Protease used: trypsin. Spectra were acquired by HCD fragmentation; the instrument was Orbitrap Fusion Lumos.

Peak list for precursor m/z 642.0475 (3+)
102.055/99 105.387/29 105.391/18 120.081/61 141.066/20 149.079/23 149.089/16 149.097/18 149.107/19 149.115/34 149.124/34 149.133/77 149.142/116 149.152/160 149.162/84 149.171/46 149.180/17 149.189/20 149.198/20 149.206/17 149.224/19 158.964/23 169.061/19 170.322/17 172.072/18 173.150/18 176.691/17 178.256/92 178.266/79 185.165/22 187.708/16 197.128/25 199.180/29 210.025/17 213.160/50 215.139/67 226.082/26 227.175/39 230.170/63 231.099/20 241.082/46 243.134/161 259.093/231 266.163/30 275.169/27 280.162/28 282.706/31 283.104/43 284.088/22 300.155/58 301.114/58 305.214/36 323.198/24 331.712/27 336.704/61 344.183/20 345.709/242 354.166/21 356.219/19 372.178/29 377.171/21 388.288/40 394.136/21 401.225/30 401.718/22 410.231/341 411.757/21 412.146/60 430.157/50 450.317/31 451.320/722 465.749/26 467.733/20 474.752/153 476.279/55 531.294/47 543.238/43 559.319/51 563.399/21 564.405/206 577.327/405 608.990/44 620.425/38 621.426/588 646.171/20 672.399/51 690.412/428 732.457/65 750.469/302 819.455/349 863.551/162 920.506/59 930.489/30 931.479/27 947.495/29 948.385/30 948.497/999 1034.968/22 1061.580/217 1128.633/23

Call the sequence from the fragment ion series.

The precursor at m/z 642.0475 with charge 3+ has a neutral mass of 1923.121 Da.

Series: y; read from: C-terminus; start: water plus a proton (19.018):
y1 451.320: +432.302 = K(+304.21)
y2 564.405: +113.085 = L/I
y3 621.426: +57.021 = G
y4 750.469: +129.043 = E
y5 863.551: +113.082 = L/I
Going from the last y ion to the whole peptide (MH+): 1060.58 = a gap that this step does not resolve

Starting from a proton (1.007), the b series reads from the N-terminus:
b2 476.279: +475.272 = perhaps G + N, after taking off the terminal +304.21 (order unknown)
b3 577.327: +101.048 = T
b4 690.412: +113.085 = L/I
b5 819.455: +129.043 = E
b6 948.497: +129.042 = E
b7 1061.580: +113.083 = L/I

That gives [475.272 Da]TLEELLEGLK(tmtpro); these steps do not settle the rest. L stands for leucine or isoleucine, which have the same mass.

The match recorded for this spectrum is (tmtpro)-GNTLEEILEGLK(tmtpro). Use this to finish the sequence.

475.272: (tmtpro)-GN, 475.272 by calculation
Peptide mass: 1923.117 Da (calculated).

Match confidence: almost certain, 99%
Annotation: b6 (948.497), y1 (451.320), y3 (621.426), b4 (690.412), b3 (577.327), b5 (819.455), y4 (750.469), EE internal (259.093), b7 (1061.580), y2 (564.405), y5 (863.551), LE internal (243.134), E immonium (102.055), TL internal (215.139), y4-H2O (732.457), a6 (920.506), LEG internal (300.155), b2 (476.279), b4-H2O (672.399), b3-H2O (559.319), EE-H2O internal (241.082), IL internal (227.175), cleaved tag (305.214), y2^2+ (282.706), b6-H2O (930.489), IL-CO internal (199.180), LEE internal (372.178), b6-NH3 (931.479), TL-H2O internal (197.128), LEE-H2O internal (354.166), EE-CO internal (231.099), TLE internal (344.183), EIL internal (356.219)